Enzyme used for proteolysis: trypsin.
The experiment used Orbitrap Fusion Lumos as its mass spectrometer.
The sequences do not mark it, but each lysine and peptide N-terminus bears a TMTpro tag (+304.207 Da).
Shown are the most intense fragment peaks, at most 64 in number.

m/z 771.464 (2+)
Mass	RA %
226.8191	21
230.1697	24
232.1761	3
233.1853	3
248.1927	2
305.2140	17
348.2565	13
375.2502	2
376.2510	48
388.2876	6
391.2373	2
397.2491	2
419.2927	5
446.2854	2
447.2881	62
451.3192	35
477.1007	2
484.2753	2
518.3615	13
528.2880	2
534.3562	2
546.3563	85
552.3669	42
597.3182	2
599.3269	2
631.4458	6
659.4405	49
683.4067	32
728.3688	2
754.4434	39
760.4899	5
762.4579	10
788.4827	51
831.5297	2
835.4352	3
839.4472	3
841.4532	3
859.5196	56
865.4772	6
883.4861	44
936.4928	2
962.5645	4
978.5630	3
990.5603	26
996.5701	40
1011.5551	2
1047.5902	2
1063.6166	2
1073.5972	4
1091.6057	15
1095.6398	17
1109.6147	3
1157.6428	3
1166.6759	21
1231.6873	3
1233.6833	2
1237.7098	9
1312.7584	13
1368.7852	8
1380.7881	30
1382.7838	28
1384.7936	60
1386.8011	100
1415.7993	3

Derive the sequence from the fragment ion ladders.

A precursor at m/z 771.464 with charge 2+ means a neutral mass of 1540.913 Da.

y series (read from the C-terminus; start 19.018, water plus a proton):
y1 451.3192: +432.3014 = K(+304.21)
y2 552.3669: +101.0477 = T
y3 683.4067: +131.0398 = M
y4 754.4434: +71.0367 = A
y5 883.4861: +129.0427 = E
y6 996.5701: +113.0840 = L/I
y7 1095.6398: +99.0697 = V
y8 1166.6759: +71.0361 = A
Final y -> MH+: 375.24 = A with the terminal +304.21

b series read N-terminus first; origin at a proton (1.007):
b1 376.2510: +375.2437 = A with the terminal +304.21
b2 447.2881: +71.0371 = A
b3 546.3563: +99.0682 = V
b4 659.4405: +113.0842 = L/I
b5 788.4827: +129.0422 = E
b6 859.5196: +71.0369 = A
b7 990.5603: +131.0407 = M
b8 1091.6057: +101.0454 = T
Between the last b ion and the whole peptide (MH+ - H2O): 432.30 = K(+304.21)

Assigned peptide AAVIEAMTK, theoretical mass 1540.914 Da. Note that the steps do not separate L from I.

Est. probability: 0.99
Marked peaks:
- y1, 451.32
- y2, 552.37
- y3, 683.41
- y4, 754.44
- y5, 883.49
- y6, 996.57
- y7, 1095.64
- y8, 1166.68
- b1, 376.25
- b2, 447.29
- b3, 546.36
- b4, 659.44
- b5, 788.48
- b6, 859.52
- b7, 990.56
- b8, 1091.61
- y2-H2O, 534.36
- y5-H2O, 865.48
- y6-H2O, 978.56
- b8-H2O, 1073.60
- a1, 348.26
- a2, 419.29
- a3, 518.36
- a4, 631.45
- a5, 760.49
- a6, 831.53
- a7, 962.56
- a8, 1063.62
- parent-H2O^2+, 762.46
- tag ion, 305.21